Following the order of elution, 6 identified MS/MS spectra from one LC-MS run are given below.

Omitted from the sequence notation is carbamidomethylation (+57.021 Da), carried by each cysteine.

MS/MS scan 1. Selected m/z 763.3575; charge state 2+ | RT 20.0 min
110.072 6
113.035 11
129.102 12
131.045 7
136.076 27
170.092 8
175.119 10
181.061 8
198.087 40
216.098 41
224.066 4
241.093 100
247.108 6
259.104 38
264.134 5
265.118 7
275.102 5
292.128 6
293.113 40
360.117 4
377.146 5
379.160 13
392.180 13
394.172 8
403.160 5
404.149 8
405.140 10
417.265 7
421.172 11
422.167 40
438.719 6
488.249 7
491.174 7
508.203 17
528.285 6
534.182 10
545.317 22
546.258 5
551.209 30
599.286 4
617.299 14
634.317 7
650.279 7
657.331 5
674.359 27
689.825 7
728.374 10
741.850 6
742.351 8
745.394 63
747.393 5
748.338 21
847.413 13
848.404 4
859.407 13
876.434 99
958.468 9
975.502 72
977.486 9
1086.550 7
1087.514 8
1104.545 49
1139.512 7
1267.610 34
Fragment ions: 129.102 = y1-H2O+ | 131.045 = b1+ | 136.076 = immonium Y | 241.093 = b2-H2O+ | 259.104 = b2+ | 264.134 = int. QY-CO | 265.118 = int. YE-CO | 275.102 = int. YE-H2O | 292.128 = int. QY | 293.113 = int. YE | 392.180 = int. YEV | 394.172 = a3+ | 403.160 = int. QYE-H2O | 405.140 = b3-NH3+ | 421.172 = int. QYE | 422.167 = b3+ | 438.719 = y7++ | 528.285 = y4-NH3+ | 534.182 = b4-NH3+ | 545.317 = y4+ | 551.209 = b4+ | 650.279 = b5+ | 657.331 = y5-NH3+ | 674.359 = y5+ | 689.825 = y11-NH3++ | 728.374 = y6-NH3+ | 745.394 = y6+ | 859.407 = y7-NH3+ | 876.434 = y7+ | 958.468 = y8-NH3+ | 975.502 = y8+ | 1087.514 = y9-NH3+ | 1104.545 = y9+ | 1267.610 = y10+
Peptide: [+43.0058]-SQYEVMAEQNRK, 99%

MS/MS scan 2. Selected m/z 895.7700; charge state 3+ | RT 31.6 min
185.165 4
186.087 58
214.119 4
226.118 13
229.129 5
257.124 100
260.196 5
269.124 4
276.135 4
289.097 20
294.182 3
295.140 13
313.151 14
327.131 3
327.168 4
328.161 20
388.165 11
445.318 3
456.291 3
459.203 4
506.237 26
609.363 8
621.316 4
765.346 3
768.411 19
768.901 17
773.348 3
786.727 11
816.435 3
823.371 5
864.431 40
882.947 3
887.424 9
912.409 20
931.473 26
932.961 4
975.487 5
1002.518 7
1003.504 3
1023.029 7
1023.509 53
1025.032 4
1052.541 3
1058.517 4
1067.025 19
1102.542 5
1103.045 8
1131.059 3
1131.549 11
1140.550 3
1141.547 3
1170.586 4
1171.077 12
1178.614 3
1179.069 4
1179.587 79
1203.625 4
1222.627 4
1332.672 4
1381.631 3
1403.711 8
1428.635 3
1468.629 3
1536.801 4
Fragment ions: 186.087 = b2+ | 214.119 = int. AAA | 226.118 = int. APG | 229.129 = a3+ | 257.124 = b3+ | 313.151 = int. PGAS | 327.131 = int. PGGD | 328.161 = b4+ | 456.291 = y4+ | 768.411 = y15++ | 882.947 = y18++ | 931.473 = y19++ | 1023.509 = y21++ | 1058.517 = y22-NH3++ | 1067.025 = y22++ | 1102.542 = y23++ | 1103.045 = y23++ M+1 | 1131.059 = y24++ | 1170.586 = y25-H2O++ | 1171.077 = y25-NH3++ | 1179.587 = y25++
Peptide: [+43.0058]-AAAAPGASPSPGGDAAWSEAGPGPRPLAR, 90%

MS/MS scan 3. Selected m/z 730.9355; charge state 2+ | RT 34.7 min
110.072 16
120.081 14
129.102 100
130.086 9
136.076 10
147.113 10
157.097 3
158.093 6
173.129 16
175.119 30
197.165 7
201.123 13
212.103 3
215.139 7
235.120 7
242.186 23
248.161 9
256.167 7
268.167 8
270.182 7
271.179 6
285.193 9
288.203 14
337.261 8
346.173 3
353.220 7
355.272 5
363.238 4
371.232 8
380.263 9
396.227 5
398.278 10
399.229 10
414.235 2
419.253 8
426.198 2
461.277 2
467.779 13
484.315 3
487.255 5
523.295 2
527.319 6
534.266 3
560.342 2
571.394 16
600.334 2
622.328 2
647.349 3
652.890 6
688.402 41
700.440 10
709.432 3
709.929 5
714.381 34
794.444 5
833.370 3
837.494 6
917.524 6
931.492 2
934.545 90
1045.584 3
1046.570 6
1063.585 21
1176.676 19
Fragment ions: 110.072 = immonium H | 129.102 = a1+ | 157.097 = b1+ | 158.093 = y1-NH3+ | 175.119 = y1+ | 235.120 = int. PH | 242.186 = int. KL | 268.167 = b2-NH3+ | 271.179 = y2-NH3+ | 285.193 = b2+ | 288.203 = y2+ | 353.220 = int. KLE-H2O | 371.232 = int. KLE | 380.263 = b3-H2O+ | 398.278 = b3+ | 419.253 = y7++ | 467.779 = y8++ | 523.295 = y9-H2O++ | 527.319 = b4+ | 534.266 = int. PHEGL | 571.394 = y5+ | 647.349 = int. PHEGLL | 652.890 = y11++ | 700.440 = y6+ | 837.494 = y7+ | 917.524 = y8-NH3+ | 934.545 = y8+ | 1045.584 = y9-H2O+ | 1046.570 = y9-NH3+ | 1063.585 = y9+ | 1176.676 = y10+
Peptide: [+43.0058]-LKLEPHEGLLLR, 99%

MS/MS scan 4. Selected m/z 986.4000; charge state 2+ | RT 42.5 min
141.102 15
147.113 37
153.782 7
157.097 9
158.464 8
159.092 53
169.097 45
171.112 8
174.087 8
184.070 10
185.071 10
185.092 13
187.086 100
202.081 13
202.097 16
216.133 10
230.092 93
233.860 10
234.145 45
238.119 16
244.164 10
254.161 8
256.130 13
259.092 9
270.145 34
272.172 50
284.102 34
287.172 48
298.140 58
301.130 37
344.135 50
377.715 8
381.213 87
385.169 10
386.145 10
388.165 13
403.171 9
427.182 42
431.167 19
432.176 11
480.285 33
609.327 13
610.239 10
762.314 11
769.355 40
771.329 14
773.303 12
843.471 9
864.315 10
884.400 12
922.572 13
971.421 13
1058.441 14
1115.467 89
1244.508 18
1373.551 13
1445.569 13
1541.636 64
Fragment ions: 141.102 = int. PA-CO | 147.113 = y1+ | 157.097 = int. SP-CO | 159.092 = immonium W | 169.097 = int. PA | 174.087 = int. NS-CO | 184.070 = int. NS-H2O | 185.092 = int. SP | 202.081 = int. NS | 202.097 = a1+ | 216.133 = y2-H2O+ | 230.092 = b1+ | 234.145 = y2+ | 238.119 = int. SPA-H2O | 256.130 = int. SPA | 259.092 = int. EE | 298.140 = int. PAE | 344.135 = b2+ | 381.213 = y3+ | 385.169 = int. SPAE | 403.171 = a3+ | 427.182 = int. PAEE | 431.167 = b3+ | 480.285 = y4+ | 609.327 = y5+ | 762.314 = y14-H2O++ | 769.355 = y6+ | 771.329 = y14++ | 971.421 = y8+ | 1058.441 = y9+ | 1115.467 = y10+ | 1244.508 = y11+ | 1373.551 = y12+ | 1541.636 = y14+
Peptide: [+43.0058]-WNSPAEEGSSDCEVFSK, 90%

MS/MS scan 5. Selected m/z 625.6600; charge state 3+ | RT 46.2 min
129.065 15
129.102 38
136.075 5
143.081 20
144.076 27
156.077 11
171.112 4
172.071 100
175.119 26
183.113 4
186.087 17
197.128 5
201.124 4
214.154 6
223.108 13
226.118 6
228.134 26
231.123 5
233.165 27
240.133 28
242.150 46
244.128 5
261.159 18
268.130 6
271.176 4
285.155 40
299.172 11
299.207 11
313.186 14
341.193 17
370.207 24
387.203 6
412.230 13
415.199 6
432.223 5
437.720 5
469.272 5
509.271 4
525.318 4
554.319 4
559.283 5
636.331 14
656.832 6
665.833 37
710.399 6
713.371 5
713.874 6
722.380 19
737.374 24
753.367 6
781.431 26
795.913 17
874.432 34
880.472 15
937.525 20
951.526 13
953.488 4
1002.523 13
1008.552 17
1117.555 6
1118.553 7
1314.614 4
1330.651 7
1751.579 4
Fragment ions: 144.076 = a1+ | 171.112 = int. LG | 172.071 = b1+ | 175.119 = y1+ | 228.134 = int. LGG | 233.165 = int. IF-CO | 244.128 = int. DK | 261.159 = int. IF | 268.130 = b2-NH3+ | 285.155 = b2+ | 415.199 = b3-NH3+ | 432.223 = b3+ | 437.720 = y6++ | 559.283 = y8++ | 636.331 = y4+ | 656.832 = y11-H2O++ | 665.833 = y11++ | 713.371 = y12-H2O++ | 713.874 = y12-NH3++ | 722.380 = y12++ | 737.374 = y5+ | 795.913 = y13++ | 874.432 = y6+ | 1002.523 = y7+ | 1117.555 = y8+ | 1118.553 = y8+ M+1
Peptide: [+43.0058]-QIFLGGVDKHTQFWR, 99%

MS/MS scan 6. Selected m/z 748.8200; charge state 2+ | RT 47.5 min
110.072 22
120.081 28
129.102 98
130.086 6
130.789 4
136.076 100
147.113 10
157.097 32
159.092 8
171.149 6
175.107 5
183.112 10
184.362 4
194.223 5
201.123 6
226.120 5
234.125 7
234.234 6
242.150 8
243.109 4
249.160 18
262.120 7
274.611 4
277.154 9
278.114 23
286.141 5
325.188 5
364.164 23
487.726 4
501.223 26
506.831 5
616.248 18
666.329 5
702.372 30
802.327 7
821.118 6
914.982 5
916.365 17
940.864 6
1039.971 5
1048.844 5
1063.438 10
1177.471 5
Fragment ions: 110.072 = immonium H | 120.081 = immonium F | 129.102 = a1+ | 130.086 = y1-NH3+ | 136.076 = immonium Y | 147.113 = y1+ | 157.097 = b1+ | 159.092 = immonium W | 234.125 = int. NF-CO | 262.120 = int. NF | 278.114 = int. YN | 364.164 = y3+ | 501.223 = y4+ | 616.248 = y5+ | 802.327 = y6+ | 916.365 = y7+ | 1063.438 = y8+ | 1177.471 = y9+
Peptide: [+43.0058]-LYNFNWDHCGK, 99%

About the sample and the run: Source species: Homo sapiens. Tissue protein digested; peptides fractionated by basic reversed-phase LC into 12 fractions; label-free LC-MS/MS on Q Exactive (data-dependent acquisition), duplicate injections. The peptides come from proteins digested with trypsin. Fragmentation was carried out by HCD.